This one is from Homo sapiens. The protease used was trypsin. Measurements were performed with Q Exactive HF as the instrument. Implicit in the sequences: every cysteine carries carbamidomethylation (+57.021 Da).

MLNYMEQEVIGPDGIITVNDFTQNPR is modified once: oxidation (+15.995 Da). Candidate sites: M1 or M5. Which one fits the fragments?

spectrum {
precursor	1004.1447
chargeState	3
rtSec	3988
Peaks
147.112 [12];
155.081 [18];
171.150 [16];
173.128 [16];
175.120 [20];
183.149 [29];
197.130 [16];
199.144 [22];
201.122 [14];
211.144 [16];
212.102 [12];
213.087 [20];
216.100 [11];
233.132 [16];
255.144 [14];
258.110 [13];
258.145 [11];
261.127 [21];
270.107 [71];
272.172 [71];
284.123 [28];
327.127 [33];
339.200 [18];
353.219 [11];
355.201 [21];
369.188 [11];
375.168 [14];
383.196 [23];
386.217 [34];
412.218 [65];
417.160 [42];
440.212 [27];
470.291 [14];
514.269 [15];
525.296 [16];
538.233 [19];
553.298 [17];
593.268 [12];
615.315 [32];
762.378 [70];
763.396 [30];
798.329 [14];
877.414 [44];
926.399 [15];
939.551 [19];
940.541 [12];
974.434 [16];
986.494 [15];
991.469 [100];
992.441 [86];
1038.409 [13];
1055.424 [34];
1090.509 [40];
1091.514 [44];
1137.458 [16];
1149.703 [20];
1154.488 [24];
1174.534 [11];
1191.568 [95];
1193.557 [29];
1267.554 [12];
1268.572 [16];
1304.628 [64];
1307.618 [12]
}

The ion evidence from b2 at 261.127, b3 at 375.168 and b4 at 538.233 matches a modified M1 and not a modification on M5. It is on M1, making the peptide M[+15.9949]LNYMEQEVIGPDGIITVNDFTQNPR.

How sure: 99%
Assigned peaks:
- internal GP, 155.081
- internal TV-CO, 173.128
- y1, 175.120
- b2-CH4SO, 197.130
- internal TV, 201.122
- internal NP, 212.102
- internal PD, 213.087
- a2, 233.132
- y2-NH3, 255.144
- internal EQ, 258.110
- b2, 261.127
- internal GPD, 270.107
- y2, 272.172
- internal GPDG, 327.127
- y3-NH3, 369.188
- b3, 375.168
- y3, 386.217
- y4, 514.269
- b4, 538.233
- y5, 615.315
- y6, 762.378
- b6, 798.329
- y7, 877.414
- y8-NH3, 974.434
- y8, 991.469
- b8-NH3, 1038.409
- b8, 1055.424
- y9, 1090.509
- y9 isotope, 1091.514
- b9-NH3, 1137.458
- b9, 1154.488
- y10-NH3, 1174.534
- y10, 1191.568
- b10, 1267.554